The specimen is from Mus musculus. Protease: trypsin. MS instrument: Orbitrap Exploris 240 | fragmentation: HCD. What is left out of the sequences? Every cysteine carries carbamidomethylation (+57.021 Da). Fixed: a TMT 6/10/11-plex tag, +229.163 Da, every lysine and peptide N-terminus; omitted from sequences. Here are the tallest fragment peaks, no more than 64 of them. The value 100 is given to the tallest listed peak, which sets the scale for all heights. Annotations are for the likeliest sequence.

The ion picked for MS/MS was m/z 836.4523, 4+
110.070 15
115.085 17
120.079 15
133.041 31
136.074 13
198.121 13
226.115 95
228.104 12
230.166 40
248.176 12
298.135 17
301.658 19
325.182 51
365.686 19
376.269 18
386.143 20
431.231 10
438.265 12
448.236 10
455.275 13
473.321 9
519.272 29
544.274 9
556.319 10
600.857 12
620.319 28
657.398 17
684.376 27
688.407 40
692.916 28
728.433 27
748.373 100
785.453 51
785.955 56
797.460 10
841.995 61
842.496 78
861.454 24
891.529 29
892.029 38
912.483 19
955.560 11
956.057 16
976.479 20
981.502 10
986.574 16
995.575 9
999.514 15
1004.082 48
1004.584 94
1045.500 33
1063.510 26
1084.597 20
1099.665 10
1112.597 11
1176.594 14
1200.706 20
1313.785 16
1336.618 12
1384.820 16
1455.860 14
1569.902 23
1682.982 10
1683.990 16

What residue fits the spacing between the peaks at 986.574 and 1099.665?
The gap is 113.091, which matches leucine or isoleucine (L/I), residue mass 113.084.

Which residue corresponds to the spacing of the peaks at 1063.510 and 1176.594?
Delta = 113.084; match: leucine or isoleucine (L/I) (residue mass 113.084).

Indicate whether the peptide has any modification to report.
Yes, this peptide carries oxidation on M1.

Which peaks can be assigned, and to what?
376.269 y1+ +K, 688.407 y4+ +PQS, 986.574 y7+ +AAR, 1099.665 y8+ +L, 1200.706 y9+ +T, 600.857 y9++, 1313.785 y10+ +L, 657.398 y10++, 1384.820 y11+ +A, 692.916 y11++, 1455.860 y12+ +A, 728.433 y12++, 1569.902 y13+ +N, 785.453 y13++, 1682.982 y14+ +I, 841.995 y14++, 891.529 y15++ +V, 955.560 y16++ +Q, 1004.082 y17++ +P, 448.236 b2+ +M[+15.9949]A, 519.272 b3+ +A, 620.319 b4+ +T, 748.373 b5+ +Q, 861.454 b6+ +I, 976.479 b7+ +D, 1063.510 b8+ +S, 1176.594 b9+ +L, 1336.618 b10+ +C, 995.575 y17-NH3++, 455.275 b3-CH4SO+, 556.319 b4-CH4SO+, 684.376 b5-CH4SO+, 797.460 b6-CH4SO+, 912.483 b7-CH4SO+, 999.514 b8-CH4SO+, 1045.500 b8-H2O+, 1112.597 b9-CH4SO+, 198.121 int(PQ-CO), 226.115 int(PQ), 325.182 int(PQV), 386.143 int(CPQ), 438.265 int(PQVI), 133.041 C(cam) immonium, 230.166 intact tag, 785.955 y13++ 13C, 842.496 y14++ 13C, 892.029 y15++ 13C, 956.057 y16++ 13C, 1004.584 y17++ 13C, 1683.990 y14+ 13C

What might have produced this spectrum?
1. M[+15.9949]AATQIDSLCPQVINAALTLAARPQSK [secure, 99%]

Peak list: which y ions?
y1, y4, y7, y8, y9, y10, y11, y12, y13, y14, y15, y16 and y17.

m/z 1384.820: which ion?
m/z 1384.820 is y11+: the last 11 residues (ALTLAARPQSK), charge 1+.

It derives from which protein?
Catenin alpha-2 (Ctnna2, Q61301), residues 450 to 476.

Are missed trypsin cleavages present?
Zero.